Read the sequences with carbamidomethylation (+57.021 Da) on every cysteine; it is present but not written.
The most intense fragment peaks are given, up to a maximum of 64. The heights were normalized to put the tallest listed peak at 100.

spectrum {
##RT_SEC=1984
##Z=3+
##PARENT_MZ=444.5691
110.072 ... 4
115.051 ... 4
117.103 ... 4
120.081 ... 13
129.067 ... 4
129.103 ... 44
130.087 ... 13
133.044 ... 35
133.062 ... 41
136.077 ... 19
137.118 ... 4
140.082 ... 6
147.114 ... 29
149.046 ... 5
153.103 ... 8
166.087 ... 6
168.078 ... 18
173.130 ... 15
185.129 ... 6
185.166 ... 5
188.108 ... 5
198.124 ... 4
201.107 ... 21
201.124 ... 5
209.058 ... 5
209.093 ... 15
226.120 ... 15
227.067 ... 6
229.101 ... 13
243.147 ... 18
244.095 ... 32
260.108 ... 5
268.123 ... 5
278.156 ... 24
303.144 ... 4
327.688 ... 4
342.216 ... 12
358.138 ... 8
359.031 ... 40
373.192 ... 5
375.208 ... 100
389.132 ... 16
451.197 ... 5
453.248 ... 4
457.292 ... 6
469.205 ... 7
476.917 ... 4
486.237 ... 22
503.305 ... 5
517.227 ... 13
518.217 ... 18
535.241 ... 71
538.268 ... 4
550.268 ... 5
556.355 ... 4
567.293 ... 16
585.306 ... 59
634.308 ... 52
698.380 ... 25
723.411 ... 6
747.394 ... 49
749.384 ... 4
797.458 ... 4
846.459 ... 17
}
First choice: DQNKVLVCPMK [almost certain]
Modifications: only the fixed ones
Chemical formula: C56H98N16O17S2
Calculated mass: 1330.6737 Da
Error: +8.8 ppm
Backbone bonds with an ion: 9 of 10
Observed mass: 1330.685 Da
Peak labels:
  375.208 y3
  535.241 y4
  585.306 b5
  634.308 y5
  747.394 y6
  129.103 y1-H2O
  133.044 imm C(cam)
  244.095 b2
  147.114 y1
  698.380 b6
  278.156 y2
  486.237 b4
  201.107 internal PM-CO
  518.217 y4-NH3
  243.147 internal NK
  846.459 y7
  389.132 internal CPM
  567.293 b5-H2O
  130.087 y1-NH3
  517.227 y4-H2O
  229.101 internal PM
  342.216 internal NKV
  358.138 b3
  469.205 b4-NH3
  227.067 b2-NH3
  188.108 y3++
  373.192 internal LVC
  268.123 y4++
  260.108 internal VC
  797.458 b7

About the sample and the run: Sample organism: Homo sapiens. Sample conditions: extract: whole proteome; method: triplex SILAC (light/medium/heavy), basic reversed-phase fractionation, Q Exactive; silac mix: light DMSO, medium lenalidomide 1 uM, heavy lenalidomide 10 uM; fraction: 21. Digestion was done with trypsin. The method of fragmentation was HCD.